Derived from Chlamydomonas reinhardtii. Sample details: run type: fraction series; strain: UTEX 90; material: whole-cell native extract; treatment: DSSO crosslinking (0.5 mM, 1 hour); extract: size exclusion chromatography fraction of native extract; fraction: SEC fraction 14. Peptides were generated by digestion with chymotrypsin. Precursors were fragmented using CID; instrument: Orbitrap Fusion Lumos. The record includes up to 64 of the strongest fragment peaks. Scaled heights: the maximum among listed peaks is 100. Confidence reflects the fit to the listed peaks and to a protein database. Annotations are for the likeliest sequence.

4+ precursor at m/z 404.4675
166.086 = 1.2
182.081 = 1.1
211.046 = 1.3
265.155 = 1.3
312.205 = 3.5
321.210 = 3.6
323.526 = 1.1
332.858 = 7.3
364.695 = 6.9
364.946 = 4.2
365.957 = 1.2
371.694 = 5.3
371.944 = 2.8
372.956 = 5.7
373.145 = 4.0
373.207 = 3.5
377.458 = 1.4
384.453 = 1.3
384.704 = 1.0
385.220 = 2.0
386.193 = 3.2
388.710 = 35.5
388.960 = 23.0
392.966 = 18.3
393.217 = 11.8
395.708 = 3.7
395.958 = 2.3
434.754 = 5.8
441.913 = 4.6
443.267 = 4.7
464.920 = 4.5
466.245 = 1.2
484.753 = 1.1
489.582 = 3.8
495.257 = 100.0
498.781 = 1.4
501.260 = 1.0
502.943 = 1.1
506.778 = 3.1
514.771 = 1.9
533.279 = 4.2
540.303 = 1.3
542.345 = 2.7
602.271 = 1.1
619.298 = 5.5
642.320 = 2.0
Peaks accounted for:
- 332.86: b8+++
- 385.22: b6++
- 434.75: b7++
- 441.91: b11+++
- 495.26: b12+++
- 498.78: b8++
- 602.27: y5-NH3
- 619.30: y5
Interpretation: RLRVEDVQGRNC(cam)L
Assignment confidence: probable, 85%
PTMs: carbamidomethylation on C12; Molecular formula: C65H115N25O21S; Calculated monoisotopic mass: 1613.8420 Da; Error: -0.7 ppm; Share of listed intensity explained: 41%; Cleavages seen: 5 of 12; Source protein: Small ribosomal subunit protein eS1 (CHLREDRAFT_168484, A8HS48); Organism: Chlamydomonas reinhardtii